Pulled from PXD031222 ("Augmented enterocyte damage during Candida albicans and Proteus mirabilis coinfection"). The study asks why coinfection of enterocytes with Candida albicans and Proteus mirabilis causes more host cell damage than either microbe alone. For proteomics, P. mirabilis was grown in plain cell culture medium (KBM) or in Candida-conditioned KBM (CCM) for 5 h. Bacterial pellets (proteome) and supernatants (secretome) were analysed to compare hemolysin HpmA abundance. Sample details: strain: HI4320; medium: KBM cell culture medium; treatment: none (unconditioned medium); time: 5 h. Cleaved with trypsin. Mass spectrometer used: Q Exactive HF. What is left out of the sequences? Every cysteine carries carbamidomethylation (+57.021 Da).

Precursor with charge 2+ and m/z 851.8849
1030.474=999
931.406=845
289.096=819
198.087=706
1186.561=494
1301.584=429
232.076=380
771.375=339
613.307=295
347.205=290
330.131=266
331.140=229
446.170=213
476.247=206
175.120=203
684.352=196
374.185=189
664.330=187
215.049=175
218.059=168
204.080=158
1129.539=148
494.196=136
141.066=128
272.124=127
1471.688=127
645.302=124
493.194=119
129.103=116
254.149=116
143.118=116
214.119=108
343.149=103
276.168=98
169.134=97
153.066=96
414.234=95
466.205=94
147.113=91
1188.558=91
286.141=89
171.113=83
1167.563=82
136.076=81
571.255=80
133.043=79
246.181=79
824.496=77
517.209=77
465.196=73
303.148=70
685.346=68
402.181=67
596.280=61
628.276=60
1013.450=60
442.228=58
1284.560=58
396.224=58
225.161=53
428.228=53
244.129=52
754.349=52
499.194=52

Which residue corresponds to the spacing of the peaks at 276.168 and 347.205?
The gap is 71.037, which matches alanine (A), residue mass 71.037.

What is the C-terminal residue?
Arginine, written R.

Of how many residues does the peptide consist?
Peptide length = 16 residues.

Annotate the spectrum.
- 133.043: immonium C(cam)
- 143.118: int(GL-CO)
- 171.113: int(GL)
- 175.120: y1
- 204.080: a2
- 218.059: int(CG)
- 232.076: b2
- 272.124: int(DGV)
- 276.168: y2
- 286.141: int(GLD)
- 289.096: b3
- 347.205: y3
- 374.185: a4
- 402.181: b4
- 446.170: int(CGLD)
- 466.205: y8++
- 476.247: y4
- 499.194: b5-H2O
- 517.209: b5
- 596.280: y5-NH3
- 613.307: y5
- 684.352: y6
- 754.349: b8-H2O
- 771.375: y7
- 931.406: y8
- 1013.450: y9-NH3
- 1030.474: y9
- 1129.539: y10
- 1186.561: y11
- 1284.560: y12-NH3
- 1301.584: y12
- 1471.688: y14

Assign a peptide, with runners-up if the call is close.
ACGLDGVVCSAHEATR (confidence 99%)